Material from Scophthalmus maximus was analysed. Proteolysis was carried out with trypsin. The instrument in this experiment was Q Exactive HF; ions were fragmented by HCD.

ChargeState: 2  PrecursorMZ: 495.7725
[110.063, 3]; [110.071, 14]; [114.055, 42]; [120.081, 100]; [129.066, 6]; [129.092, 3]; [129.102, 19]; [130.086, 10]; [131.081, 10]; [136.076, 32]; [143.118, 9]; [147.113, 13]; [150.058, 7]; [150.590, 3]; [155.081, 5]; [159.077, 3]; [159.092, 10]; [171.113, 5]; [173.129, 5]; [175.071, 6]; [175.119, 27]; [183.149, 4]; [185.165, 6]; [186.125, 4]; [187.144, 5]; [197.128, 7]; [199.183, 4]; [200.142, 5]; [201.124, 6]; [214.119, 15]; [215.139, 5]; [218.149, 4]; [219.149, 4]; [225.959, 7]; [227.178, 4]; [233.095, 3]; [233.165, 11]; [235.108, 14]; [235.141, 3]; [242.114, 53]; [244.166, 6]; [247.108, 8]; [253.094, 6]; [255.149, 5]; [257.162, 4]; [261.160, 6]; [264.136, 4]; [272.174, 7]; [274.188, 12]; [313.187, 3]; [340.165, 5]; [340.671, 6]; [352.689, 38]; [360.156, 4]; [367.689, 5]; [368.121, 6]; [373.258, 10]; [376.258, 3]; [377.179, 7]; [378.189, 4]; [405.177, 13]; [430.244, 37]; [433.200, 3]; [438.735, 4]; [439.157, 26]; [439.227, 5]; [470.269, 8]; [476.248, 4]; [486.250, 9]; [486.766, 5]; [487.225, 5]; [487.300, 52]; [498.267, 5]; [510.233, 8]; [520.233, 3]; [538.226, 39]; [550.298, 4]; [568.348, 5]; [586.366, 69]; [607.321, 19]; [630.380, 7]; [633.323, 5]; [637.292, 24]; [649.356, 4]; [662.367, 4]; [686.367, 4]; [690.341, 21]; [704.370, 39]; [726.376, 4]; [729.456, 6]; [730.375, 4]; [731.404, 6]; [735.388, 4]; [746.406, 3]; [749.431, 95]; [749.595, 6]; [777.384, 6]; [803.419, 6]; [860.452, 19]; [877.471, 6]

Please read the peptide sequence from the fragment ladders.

In neutral form, the 2+ precursor at m/z 495.7725 has a mass of 989.530 Da.

y-ion series, C-terminus onward, starting at 19.018 (water plus a proton):
y1 175.119: +156.101 = R
y2 274.188: +99.069 = V
y3 373.258: +99.070 = V
y4 487.300: +114.042 = N
y5 586.366: +99.066 = V
y6 749.431: +163.065 = Y
Last y -> MH+ (whole peptide): 241.11 = residues not identified by this step

b-ion series, N-terminus onward, starting at 1.007 (a proton):
b1 114.055: +113.048 = A with the terminal +42.01
b2 242.114: +128.059 = Q
b3 405.177: +163.063 = Y

The peptide that matches is (+42.01)-AQYVNVVR, with a calculated mass of 989.529 Da.

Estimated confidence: 0.99
Peak identities: [(114.055, "b(1)"), (136.076, "imm. Y"), (175.119, "y(1)"), (214.119, "a(2)"), (242.114, "b(2)"), (257.162, "y(2)-NH3"), (274.188, "y(2)"), (313.187, "internal VNV"), (373.258, "y(3)"), (377.179, "a(3)"), (405.177, "b(3)"), (470.269, "y(4)-NH3"), (476.248, "internal YVNV"), (486.766, "p-H2O++"), (487.225, "b(4)-NH3"), (487.300, "y(4)"), (586.366, "y(5)"), (749.431, "y(6)")]